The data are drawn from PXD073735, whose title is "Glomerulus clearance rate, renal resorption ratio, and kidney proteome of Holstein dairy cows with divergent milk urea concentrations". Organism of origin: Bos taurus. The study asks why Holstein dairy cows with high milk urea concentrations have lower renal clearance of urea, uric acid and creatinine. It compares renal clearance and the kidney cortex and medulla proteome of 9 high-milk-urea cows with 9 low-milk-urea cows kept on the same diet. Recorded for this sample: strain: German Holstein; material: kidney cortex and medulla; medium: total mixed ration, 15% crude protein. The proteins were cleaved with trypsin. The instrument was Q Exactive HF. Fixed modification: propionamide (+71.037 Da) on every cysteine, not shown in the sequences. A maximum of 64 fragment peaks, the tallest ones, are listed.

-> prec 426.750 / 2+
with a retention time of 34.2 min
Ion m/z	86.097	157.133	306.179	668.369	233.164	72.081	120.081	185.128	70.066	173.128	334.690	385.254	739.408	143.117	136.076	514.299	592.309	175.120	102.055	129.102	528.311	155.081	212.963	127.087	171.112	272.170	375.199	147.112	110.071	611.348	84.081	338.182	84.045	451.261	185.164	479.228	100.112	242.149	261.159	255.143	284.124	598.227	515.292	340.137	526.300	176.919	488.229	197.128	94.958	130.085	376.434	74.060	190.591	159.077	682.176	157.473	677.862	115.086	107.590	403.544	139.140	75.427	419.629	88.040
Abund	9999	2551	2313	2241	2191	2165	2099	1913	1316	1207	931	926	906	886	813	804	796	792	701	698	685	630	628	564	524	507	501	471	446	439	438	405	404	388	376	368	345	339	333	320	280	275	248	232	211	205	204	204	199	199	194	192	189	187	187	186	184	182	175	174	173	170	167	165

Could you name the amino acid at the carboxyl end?
That is arginine (R).

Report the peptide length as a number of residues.
8 amino acid residues.

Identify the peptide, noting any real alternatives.
LAGPELPR
P(correct): 99%

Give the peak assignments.
86.097 L/I immonium; 157.133 a2+; 306.179 y5++; 668.369 y6+; 185.128 b2+; 70.066 P immonium; 334.690 y6++; 385.254 y3+; 739.408 y7+; 514.299 y4+; 175.120 y1+; 102.055 E immonium; 155.081 internal GP; 127.087 internal GP-CO; 272.170 y2+; 611.348 y5+; 84.045 E-H2O immonium; 242.149 b3+; 255.143 y2-NH3+; 284.124 internal GPE

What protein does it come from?
LOC616332 protein (NUDT8, F6QCK7), residues 202 to 209.

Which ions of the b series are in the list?
b2 and b3.